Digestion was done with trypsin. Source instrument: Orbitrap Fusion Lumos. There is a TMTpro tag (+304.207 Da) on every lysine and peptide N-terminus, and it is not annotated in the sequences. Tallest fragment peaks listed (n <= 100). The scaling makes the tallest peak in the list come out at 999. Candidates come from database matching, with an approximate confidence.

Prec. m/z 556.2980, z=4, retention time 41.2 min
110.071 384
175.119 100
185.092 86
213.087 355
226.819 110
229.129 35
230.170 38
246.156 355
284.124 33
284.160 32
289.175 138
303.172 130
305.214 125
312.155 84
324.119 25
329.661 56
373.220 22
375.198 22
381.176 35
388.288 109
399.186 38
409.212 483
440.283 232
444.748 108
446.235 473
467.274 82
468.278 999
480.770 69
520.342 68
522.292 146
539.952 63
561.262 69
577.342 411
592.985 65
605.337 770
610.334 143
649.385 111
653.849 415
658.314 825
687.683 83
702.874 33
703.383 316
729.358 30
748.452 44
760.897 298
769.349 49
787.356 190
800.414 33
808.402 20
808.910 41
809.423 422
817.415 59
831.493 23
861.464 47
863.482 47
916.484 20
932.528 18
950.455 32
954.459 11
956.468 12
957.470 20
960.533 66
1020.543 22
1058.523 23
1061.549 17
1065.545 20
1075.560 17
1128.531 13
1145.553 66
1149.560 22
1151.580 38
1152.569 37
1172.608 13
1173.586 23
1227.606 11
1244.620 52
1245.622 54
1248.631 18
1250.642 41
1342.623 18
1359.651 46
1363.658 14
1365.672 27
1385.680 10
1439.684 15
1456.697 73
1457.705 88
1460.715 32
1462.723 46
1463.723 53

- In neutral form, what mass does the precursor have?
  2221.163 Da [(m/z − 1.00728) × 4].

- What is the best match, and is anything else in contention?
  YHPDVSKEPDAEAR [99%]

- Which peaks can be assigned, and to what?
  y1 at 175.119; y2 at 246.156; y3 at 375.198; y4 at 446.235; y5 at 561.262; y6 at 658.314; y6(2+) at 329.661; y7 at 787.356; y8(2+) at 610.334; y9(2+) at 653.849; y10(2+) at 703.383; y11(2+) at 760.897; y12(2+) at 809.423; y12(3+) at 539.952; b1 at 468.278; b2 at 605.337; b2(2+) at 303.172; b4 at 817.415; b4(2+) at 409.212; b5 at 916.484; b8(3+) at 522.292; b10(3+) at 592.985; y2-NH3 at 229.129; y7-H2O at 769.349; y12-H2O(2+) at 800.414; a1 at 440.283; a2 at 577.342; internal PD-CO at 185.092; internal PD at 213.087; internal PDA at 284.124; internal PDV at 312.155; internal PDVS at 399.186; internal SK at 520.342; internal SKE at 649.385; internal VSKE at 748.452; internal PDVSK at 831.493; internal PDVSKE at 960.533; H immonium at 110.071; tag ion at 305.214

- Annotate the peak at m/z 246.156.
  The peak at m/z 246.156 belongs to y2, i.e. the last 2 residues (AR), charge 1+.

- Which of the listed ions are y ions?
  y1, y2, y3, y4, y5, y6, y7, y8, y9, y10, y11 and y12.

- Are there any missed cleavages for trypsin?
  Yes; the enzyme missed 1, after K7.

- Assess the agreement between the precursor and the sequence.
  The deviation from the calculated m/z of 556.2979 is +0.2 ppm.